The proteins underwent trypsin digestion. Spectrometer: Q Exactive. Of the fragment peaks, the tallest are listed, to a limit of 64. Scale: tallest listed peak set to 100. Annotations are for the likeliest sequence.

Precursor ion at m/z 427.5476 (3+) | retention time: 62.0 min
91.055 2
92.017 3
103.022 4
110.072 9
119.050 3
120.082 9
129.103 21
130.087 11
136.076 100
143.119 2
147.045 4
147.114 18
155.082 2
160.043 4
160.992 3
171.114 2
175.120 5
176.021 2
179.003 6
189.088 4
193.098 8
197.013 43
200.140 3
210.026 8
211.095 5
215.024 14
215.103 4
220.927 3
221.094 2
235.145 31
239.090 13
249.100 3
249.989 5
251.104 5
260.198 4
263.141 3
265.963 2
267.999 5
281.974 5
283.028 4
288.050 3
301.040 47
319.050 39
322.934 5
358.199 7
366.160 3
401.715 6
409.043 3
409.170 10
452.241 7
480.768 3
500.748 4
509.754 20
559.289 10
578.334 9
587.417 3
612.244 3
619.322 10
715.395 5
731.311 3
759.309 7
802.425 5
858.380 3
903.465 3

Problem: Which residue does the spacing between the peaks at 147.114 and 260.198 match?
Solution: The spacing comes out at 113.084. That corresponds to leucine or isoleucine (L/I), residue mass 113.084.

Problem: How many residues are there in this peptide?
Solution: 11 residues in total.

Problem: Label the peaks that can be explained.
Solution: Imm-H at 110.072; Imm-F at 120.082; y(1)-H2O at 129.103; y(1)-NH3 at 130.087; Imm-Y at 136.076; y(1) at 147.114; int TS at 189.088; int VD at 215.103; a(2) at 235.145; y(2) at 260.198; b(2) at 263.141; y(6)++ at 358.199; y(7)++ at 401.715; y(8)++ at 452.241; y(9)-H2O++ at 500.748; y(9)++ at 509.754; y(10)++ at 559.289; y(5) at 578.334; y(6) at 715.395; y(7) at 802.425; y(8) at 903.465

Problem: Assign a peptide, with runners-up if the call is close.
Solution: YVDTSHGNFLK, 99%